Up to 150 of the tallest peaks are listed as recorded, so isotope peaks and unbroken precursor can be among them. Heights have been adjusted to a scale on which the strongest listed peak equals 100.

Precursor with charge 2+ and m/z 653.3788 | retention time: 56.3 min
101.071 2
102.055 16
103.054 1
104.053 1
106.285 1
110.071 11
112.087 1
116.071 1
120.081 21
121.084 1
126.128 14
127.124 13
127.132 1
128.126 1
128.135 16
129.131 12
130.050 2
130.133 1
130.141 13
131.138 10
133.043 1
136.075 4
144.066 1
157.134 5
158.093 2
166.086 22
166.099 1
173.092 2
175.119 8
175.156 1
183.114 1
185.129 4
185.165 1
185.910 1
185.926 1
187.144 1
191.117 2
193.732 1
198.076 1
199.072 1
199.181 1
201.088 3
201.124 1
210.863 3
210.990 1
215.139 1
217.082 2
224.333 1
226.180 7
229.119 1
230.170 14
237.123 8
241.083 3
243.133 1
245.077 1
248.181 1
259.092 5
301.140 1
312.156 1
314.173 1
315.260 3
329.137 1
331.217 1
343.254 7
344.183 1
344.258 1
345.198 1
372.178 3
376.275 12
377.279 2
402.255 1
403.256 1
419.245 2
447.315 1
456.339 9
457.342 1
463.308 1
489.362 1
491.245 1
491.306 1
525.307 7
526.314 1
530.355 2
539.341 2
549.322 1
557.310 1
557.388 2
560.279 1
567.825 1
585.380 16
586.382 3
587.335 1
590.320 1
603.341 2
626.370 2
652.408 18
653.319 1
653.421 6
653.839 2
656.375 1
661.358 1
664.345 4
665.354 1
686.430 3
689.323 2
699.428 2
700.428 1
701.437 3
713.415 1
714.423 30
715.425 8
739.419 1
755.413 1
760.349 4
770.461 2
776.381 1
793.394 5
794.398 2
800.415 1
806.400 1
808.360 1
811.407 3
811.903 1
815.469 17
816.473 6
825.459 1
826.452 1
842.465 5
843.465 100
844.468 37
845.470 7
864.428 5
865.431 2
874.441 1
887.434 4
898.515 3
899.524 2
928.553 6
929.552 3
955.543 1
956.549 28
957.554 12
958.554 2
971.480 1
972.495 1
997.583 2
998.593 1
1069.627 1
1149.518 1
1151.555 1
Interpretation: [+229.1629]-LLEEEIIAF, probability 0.99
Elemental formula: C59[13C]4H101N10[15N]O18; Calculated monoisotopic mass: 1304.7431 Da; Precursor error: -0.0 ppm; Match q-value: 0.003; Residues whose order the peaks leave open: none
Ion assignments: 843.465 [b5], 844.468 [b5 13C], 714.423 [b4], 956.549 [b6], 166.086 [y1], 120.081 [immonium F], 815.469 [a5], 128.135 [tag reporter], 102.055 [immonium E], 585.380 [b3], 230.170 [tag ion], 126.128 [tag reporter], 127.124 [tag reporter], 130.141 [tag reporter], 957.554 [b6 13C], 129.131 [tag reporter], 131.138 [tag reporter], 456.339 [b2], 237.123 [y2], 715.425 [b4 13C], 343.254 [b1], 845.470 [b5 13C2], 928.553 [a6], 816.473 [a5 13C], 157.134 [int(IA-CO)], 259.092 [int(EE)], 185.129 [int(IA)], 315.260 [a1], 586.382 [b3 13C], 929.552 [a6 13C], 686.430 [a4], 372.178 [int(LEE)], 241.083 [int(EE-H2O)], 557.388 [a3], 958.554 [b6 13C2], 344.258 [b1 13C], 1069.627 [b7], 215.139 [int(LE-CO)], 128.126 [tag reporter], 243.133 [int(LE)], 127.132 [tag reporter], 457.342 [b2 13C], 121.084 [immonium F 13C], 130.133 [tag reporter], 825.459 [b5-H2O]

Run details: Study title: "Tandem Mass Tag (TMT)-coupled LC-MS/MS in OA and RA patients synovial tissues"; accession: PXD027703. Organism(s): Homo sapiens. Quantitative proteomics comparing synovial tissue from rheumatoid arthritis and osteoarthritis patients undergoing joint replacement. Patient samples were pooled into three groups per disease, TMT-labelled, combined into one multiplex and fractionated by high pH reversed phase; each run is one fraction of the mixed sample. Sample conditions: run type: fraction series; material: synovial tissue; mixed groups: rheumatoid arthritis pools and osteoarthritis pools; extract: high pH reversed-phase peptide fraction. Digest: trypsin. The instrument was Q Exactive, and the fragmentation method was HCD.